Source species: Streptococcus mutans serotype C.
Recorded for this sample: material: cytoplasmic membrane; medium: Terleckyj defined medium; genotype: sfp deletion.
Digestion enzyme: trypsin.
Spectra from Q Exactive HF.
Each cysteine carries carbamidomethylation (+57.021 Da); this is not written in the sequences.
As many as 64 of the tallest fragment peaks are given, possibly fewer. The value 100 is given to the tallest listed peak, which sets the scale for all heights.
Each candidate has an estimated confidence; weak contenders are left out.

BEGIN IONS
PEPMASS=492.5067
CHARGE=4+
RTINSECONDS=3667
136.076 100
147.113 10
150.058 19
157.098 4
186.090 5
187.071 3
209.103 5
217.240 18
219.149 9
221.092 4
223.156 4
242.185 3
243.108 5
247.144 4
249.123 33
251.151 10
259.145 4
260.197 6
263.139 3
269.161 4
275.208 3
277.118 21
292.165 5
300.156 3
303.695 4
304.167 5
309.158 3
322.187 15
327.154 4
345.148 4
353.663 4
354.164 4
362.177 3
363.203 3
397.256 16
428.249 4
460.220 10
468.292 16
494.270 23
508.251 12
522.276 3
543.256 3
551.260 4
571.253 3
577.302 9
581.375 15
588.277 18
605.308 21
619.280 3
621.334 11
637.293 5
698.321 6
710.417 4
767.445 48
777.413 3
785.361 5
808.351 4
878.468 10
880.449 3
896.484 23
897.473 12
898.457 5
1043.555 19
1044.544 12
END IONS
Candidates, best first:
* KYANQYGVFEGELAHIK (prob. 99%)
PTMs: none
Monoisotopic mass: 1965.9949 Da
Cleavages seen: 12 of 16
Protein: Citrate lyase alpha chain (citF, A0AAX1K3X1)
Species: Streptococcus mutans
Measured neutral mass: 1965.998 Da
Residues whose order the peaks leave open: K1-Y2, N4-Q5, Y6-V8
Annotation:
- 136.076: Y immonium
- 147.113: y1
- 157.098: internal GV
- 187.071: internal EG
- 209.103: internal AH
- 219.149: internal VF-CO
- 221.092: internal YG
- 223.156: internal HI-CO
- 242.185: y2-H2O
- 243.108: internal NQ
- 247.144: internal VF
- 249.123: internal FE-CO
- 251.151: internal HI
- 260.197: y2
- 277.118: internal FE
- 292.165: b2
- 300.156: internal GEL
- 304.167: internal GVF
- 322.187: internal LAH
- 363.203: b3
- 397.256: y3
- 460.220: b4-NH3
- 468.292: y4
- 522.276: y9²⁺
- 581.375: y5
- 588.277: b5-NH3
- 605.308: b5
- 710.417: y6
- 767.445: y7
- 808.351: b7-NH3
- 878.468: y8-H2O
- 896.484: y8
- 1043.555: y9